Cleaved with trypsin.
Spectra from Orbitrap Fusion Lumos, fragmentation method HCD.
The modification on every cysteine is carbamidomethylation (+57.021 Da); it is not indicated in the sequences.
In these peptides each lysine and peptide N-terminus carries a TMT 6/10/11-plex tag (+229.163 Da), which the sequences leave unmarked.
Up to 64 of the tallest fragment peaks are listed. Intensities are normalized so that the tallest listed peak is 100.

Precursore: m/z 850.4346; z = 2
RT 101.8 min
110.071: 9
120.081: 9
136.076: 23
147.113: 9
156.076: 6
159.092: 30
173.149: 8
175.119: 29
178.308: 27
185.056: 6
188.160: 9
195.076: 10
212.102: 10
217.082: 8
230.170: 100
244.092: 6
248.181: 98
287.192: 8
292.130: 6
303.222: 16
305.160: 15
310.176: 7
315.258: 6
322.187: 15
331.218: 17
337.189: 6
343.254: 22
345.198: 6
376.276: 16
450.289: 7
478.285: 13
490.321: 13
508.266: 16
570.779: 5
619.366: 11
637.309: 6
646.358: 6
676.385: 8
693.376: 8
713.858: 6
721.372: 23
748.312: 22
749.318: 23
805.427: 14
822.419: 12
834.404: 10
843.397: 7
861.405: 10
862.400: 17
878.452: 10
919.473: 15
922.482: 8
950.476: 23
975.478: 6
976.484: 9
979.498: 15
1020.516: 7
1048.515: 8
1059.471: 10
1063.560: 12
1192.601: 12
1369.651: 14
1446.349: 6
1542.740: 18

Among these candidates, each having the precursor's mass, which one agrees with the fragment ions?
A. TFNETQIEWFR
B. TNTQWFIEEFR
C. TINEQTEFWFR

TFNETQIEWFR, labeled A. Matches (b and y ions) = 14 for A, 4 for B and 6 for C.

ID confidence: almost certain
Assigned peaks:
175.119 → y1
322.187 → y2
508.266 → y3
637.309 → y4
878.452 → y6
979.498 → y7
1369.651 → y10
331.218 → b1
478.285 → b2
721.372 → b4
822.419 → b5
950.476 → b6
1063.560 → b7
1192.601 → b8
305.160 → y2-NH3
303.222 → a1
450.289 → a2
693.376 → a4
922.482 → a6
120.081 → imm. F
159.092 → imm. W
230.170 → whole tag